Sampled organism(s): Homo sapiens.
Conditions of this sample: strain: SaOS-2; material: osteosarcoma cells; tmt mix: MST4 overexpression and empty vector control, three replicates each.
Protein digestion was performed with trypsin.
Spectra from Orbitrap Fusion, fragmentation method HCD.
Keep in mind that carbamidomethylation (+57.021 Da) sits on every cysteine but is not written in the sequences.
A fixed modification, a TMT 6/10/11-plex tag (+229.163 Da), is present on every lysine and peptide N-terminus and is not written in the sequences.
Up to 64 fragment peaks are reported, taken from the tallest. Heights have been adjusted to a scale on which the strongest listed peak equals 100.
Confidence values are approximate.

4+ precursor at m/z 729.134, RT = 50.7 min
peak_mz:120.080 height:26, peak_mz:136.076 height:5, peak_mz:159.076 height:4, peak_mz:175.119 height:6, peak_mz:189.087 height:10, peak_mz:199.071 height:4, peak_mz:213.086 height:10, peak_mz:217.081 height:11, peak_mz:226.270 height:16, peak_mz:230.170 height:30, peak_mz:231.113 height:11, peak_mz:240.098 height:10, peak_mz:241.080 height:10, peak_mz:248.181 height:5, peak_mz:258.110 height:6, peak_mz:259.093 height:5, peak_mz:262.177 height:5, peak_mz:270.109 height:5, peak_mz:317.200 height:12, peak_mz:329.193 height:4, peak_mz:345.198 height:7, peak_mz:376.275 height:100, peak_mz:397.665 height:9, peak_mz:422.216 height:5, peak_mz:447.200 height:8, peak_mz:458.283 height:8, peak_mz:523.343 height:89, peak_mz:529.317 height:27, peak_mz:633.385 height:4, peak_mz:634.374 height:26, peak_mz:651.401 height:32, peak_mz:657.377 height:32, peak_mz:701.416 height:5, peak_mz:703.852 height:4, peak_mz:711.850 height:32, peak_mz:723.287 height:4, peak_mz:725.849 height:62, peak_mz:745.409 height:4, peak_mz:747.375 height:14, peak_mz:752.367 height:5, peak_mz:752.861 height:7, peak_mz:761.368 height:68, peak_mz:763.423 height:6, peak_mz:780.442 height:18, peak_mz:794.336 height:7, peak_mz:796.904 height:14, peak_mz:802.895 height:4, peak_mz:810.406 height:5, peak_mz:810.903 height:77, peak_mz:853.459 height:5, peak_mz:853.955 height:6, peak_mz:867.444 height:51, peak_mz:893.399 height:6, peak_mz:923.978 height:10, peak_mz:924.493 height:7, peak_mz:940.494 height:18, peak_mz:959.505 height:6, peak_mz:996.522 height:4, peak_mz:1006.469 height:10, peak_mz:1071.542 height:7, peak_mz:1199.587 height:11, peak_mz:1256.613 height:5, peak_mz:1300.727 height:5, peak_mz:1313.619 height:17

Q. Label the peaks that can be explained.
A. 376.275 [y1] | 523.343 [y2] | 262.177 [y2++] | 651.401 [y3] | 780.442 [y4] | 996.522 [y6] | 345.198 [b1] | 458.283 [b2] | 529.317 [b3] | 657.377 [b4] | 940.494 [b7] | 1071.542 [b8] | 1199.587 [b9] | 1256.613 [b10] | 725.849 [b12++] | 761.368 [b13++] | 810.903 [b14++] | 867.444 [b15++] | 923.978 [b16++] | 959.505 [b17++] | 634.374 [y3-NH3] | 763.423 [y4-NH3] | 752.367 [b13-H2O++] | 752.861 [b13-NH3++] | 317.200 [a1] | 159.076 [int AS] | 189.087 [int SE-CO] | 199.071 [int SE-H2O] | 213.086 [int PD] | 217.081 [int SE] | 240.098 [int EQ-H2O] | 241.080 [int EE-H2O] | 258.110 [int EQ] | 259.093 [int EE] | 120.080 [immonium F] | 230.170 [cleaved tag]

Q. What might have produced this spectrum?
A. DLAQAPDMQGGHAVLIASEEQFK
Confidence in the match: 0.99

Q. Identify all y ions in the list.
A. y1, y2, y3, y4 and y6.

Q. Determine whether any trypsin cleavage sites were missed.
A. No site was missed.

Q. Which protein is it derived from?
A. Lethal(2) giant larvae protein homolog 1 (LLGL1, Q15334), residues 812 to 834.